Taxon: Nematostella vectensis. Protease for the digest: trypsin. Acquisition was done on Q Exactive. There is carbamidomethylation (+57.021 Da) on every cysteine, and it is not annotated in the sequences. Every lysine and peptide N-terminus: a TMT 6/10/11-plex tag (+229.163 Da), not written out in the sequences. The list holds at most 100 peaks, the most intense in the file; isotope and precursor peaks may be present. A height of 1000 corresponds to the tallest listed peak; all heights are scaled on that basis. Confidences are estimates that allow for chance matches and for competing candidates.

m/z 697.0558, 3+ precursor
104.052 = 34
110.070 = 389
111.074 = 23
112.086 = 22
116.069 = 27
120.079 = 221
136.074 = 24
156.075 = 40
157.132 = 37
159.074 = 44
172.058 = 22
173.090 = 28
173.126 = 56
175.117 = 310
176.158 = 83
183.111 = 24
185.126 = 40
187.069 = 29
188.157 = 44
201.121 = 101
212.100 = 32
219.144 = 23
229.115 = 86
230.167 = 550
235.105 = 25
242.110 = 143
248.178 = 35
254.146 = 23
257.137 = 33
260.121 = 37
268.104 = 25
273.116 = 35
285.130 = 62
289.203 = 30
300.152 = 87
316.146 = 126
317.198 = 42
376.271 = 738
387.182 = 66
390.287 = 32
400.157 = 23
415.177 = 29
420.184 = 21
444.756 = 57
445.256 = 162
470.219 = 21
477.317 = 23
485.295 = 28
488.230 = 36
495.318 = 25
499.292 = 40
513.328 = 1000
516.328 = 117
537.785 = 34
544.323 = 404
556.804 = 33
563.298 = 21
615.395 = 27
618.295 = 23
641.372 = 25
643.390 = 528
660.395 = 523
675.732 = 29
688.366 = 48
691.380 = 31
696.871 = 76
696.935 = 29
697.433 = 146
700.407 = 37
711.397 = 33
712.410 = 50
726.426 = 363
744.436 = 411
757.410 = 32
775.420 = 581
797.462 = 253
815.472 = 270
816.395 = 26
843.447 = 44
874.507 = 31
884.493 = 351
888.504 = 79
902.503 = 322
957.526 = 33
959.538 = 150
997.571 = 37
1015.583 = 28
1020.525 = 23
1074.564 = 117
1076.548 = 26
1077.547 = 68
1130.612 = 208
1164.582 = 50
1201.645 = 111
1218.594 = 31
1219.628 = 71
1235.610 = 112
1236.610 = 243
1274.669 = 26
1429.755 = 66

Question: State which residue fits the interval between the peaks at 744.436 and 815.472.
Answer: The residue mass of alanine (A) is 71.037, which matches the gap of 71.036.

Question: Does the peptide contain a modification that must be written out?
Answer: No, none to report.

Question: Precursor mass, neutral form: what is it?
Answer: 2088.146 Da, where the mass equals 3 times (m/z − 1.00728).

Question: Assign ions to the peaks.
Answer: 110.070: Imm-H, 111.074: Imm-H isotope, 120.079: Imm-F, 157.132: int. AI-CO, 159.074: int. AS, 173.090: int. TA, 173.126: int. VT-CO, 183.111: int. VT-H2O, 185.126: int. AI, 187.069: int. DA, 201.121: int. VT, 229.115: int. ID, 230.167: whole tag, 242.110: int. TAS-H2O, 257.137: int. FH-CO, 260.121: int. TAS, 285.130: int. FH, 300.152: int. IDA, 316.146: int. SID, 376.271: y1, 387.182: int. ASID, 400.157: int. DFH, 415.177: int. DAID, 444.756: y5++, 445.256: b2, 495.318: y2-H2O, 513.328: y2, 516.328: a3, 537.785: y7++, 544.323: b3, 615.395: a4, 643.390: b4, 660.395: y3, 691.380: p-NH3+++, 726.426: b5-H2O, 744.436: b5, 757.410: y4-H2O, 775.420: y4, 797.462: b6-H2O, 815.472: b6, 874.507: a7, 884.493: b7-H2O, 888.504: y5, 902.503: b7, 959.538: y6, 997.571: b8-H2O, 1015.583: b8, 1074.564: y7, 1130.612: b9, 1201.645: b10, 1274.669: y9, 1429.755: b12

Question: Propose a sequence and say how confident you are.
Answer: TNVVTASIDAIDFHK
Reliability: 99%